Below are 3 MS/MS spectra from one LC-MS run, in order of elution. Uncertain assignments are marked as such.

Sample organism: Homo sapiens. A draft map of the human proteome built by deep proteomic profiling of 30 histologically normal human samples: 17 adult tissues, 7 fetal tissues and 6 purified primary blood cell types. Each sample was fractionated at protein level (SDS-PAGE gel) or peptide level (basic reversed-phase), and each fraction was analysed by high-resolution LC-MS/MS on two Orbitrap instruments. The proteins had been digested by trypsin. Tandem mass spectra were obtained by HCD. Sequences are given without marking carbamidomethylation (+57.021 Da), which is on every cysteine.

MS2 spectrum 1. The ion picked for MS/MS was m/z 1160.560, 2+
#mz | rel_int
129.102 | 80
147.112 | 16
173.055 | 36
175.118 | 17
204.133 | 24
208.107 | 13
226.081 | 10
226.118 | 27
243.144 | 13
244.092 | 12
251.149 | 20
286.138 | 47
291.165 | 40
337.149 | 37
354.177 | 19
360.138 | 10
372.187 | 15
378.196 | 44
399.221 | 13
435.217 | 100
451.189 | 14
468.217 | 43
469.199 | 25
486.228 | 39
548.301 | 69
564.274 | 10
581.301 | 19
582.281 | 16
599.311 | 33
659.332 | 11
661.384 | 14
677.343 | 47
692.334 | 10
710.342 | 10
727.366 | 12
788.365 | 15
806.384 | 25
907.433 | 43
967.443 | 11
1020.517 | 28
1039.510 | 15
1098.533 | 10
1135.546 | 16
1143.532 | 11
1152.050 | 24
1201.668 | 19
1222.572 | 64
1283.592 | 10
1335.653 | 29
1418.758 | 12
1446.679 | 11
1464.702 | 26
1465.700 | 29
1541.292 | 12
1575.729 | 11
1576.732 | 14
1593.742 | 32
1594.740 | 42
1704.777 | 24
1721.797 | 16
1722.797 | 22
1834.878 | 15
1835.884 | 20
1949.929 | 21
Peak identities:
129.102  y_1-H2O
147.112  y_1
204.133  y_2
226.081  b_2-H2O
243.144  NK internal
244.092  b_2
291.165  y_3
354.177  b_3-H2O
360.138  TEQ(deam) internal
372.187  b_3
378.196  y_4
435.217  y_5
468.217  b_4-H2O
469.199  b_4-NH3
486.228  b_4
548.301  y_6
581.301  b_5-H2O
582.281  b_5-NH3
599.311  b_5
659.332  y_7-H2O
677.343  y_7
710.342  b_6-NH3
727.366  b_6
806.384  y_8
907.433  y_9
967.443  b_8-H2O
1020.517  y_10
1098.533  b_9
1135.546  y_11
1152.050  prec-NH3++
1222.572  y_12
1335.653  y_13
1446.679  y_14-H2O
1464.702  y_14
1465.700  y_14 13C
1575.729  y_15-H2O
1576.732  y_15-H2O 13C
1593.742  y_15
1594.740  y_15 13C
1704.777  y_16-NH3
1721.797  y_16
1722.797  y_16 13C
1834.878  y_17
1835.884  y_17 13C
Proposed sequence: ENKNLQEEISDLTEQ(deam)LGSSGK
ID confidence: high
Also possible: -
Formula: C95H158N26O41
Share of listed intensity explained: 77%

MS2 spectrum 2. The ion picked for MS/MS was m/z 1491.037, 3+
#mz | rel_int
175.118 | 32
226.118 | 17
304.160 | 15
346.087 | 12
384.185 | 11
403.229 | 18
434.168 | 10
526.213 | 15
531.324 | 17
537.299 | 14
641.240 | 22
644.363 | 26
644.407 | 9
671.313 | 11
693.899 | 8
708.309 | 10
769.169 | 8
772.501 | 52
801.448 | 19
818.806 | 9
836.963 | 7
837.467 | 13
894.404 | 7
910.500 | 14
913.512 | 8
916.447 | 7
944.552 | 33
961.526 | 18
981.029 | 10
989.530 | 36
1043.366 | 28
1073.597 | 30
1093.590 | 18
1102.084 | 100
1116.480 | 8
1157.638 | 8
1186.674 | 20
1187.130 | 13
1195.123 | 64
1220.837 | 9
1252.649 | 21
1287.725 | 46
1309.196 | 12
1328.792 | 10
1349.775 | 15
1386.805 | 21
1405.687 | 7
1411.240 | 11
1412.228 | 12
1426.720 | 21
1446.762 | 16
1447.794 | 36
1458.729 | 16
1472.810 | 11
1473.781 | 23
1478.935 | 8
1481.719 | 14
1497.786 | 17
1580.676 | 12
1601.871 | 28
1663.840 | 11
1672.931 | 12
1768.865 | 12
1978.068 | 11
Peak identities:
175.118  y_1
226.118  PQ internal
304.160  y_2
346.087  DDD internal
384.185  PQGT internal
403.229  y_3
526.213  b_5-NH3
531.324  y_4
537.299  y_9++
641.240  b_6-NH3
644.363  y_11++
644.407  y_5
693.899  y_12++
772.501  y_6
801.448  y_14++
836.963  y_15++
837.467  y_15++ 13C
910.500  y_16++
944.552  y_8
981.029  y_18-NH3++
989.530  y_18++
1043.366  b_9-NH3
1073.597  y_9
1093.590  y_20-NH3++
1102.084  y_20++
1186.674  y_10
1195.123  y_21++
1252.649  y_22++
1287.725  y_11
1309.196  y_23++
1386.805  y_12
1411.240  y_25++
1446.762  y_26++
1601.871  y_14
1672.931  y_15
1978.068  y_18
Proposed sequence: QAIDDDCNQTGQMTAGFLDWPQGTFASQVTLEGDKLKVER selected as M+1
ID confidence: low
Also possible: Q(deam)AIDDDCNQTGQMTAGFLDWPQGTFASQVTLEGDKLKVER (very low); QAIDDDCNQTGQ(deam)MTAGFLDWPQGTFASQVTLEGDKLKVER (very low); QAIDDDCN(deam)QTGQMTAGFLDWPQGTFASQVTLEGDKLKVER (very low)

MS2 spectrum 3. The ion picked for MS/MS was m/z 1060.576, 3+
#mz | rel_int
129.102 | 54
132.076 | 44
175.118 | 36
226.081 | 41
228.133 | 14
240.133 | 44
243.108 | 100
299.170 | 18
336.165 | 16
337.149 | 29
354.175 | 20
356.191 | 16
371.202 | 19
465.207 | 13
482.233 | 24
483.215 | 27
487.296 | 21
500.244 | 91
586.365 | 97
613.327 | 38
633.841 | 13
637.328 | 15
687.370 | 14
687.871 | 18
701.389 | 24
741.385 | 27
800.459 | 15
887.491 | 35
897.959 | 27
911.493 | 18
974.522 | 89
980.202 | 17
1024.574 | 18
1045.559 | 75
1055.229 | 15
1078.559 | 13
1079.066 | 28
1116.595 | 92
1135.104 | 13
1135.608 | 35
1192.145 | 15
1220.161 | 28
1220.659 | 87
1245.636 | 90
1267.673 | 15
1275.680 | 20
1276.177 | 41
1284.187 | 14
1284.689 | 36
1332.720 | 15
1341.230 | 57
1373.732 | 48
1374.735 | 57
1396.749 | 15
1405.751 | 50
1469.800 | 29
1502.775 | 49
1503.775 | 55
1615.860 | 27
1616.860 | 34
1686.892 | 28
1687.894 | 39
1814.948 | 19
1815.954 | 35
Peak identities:
175.118  y_1
226.081  b_2-NH3
228.133  LN internal
243.108  b_2
299.170  LQG internal
354.175  b_3-NH3
356.191  LNQ internal
371.202  b_3
482.233  b_4-H2O
483.215  b_4-NH3
487.296  y_4
500.244  b_4
586.365  y_5
613.327  b_5
633.841  b_11++
687.370  y_13++
687.871  y_13++ 13C
701.389  y_6
741.385  b_6
800.459  y_7
887.491  y_8
911.493  b_8
974.522  y_9
1024.574  b_9
1045.559  y_10
1078.559  y_20++
1079.066  y_20++ 13C
1116.595  y_11
1135.104  y_21++
1135.608  y_21++ 13C
1220.161  y_23++
1245.636  y_12
1275.680  y_24-NH3++
1276.177  y_24-NH3++ 13C
1284.187  y_24++
1284.689  y_24++ 13C
1373.732  y_13
1374.735  y_13 13C
1396.749  y_26-NH3++
1502.775  y_14
1503.775  y_14 13C
1615.860  y_15
1616.860  y_15 13C
1686.892  y_16
1687.894  y_16 13C
1814.948  y_17
1815.954  y_17 13C
Proposed sequence: NQKELQGLLNQVQALEKEAASSVDVQALR
ID confidence: high
Also possible: -
Formula: C135H231N41O47
Share of listed intensity explained: 76%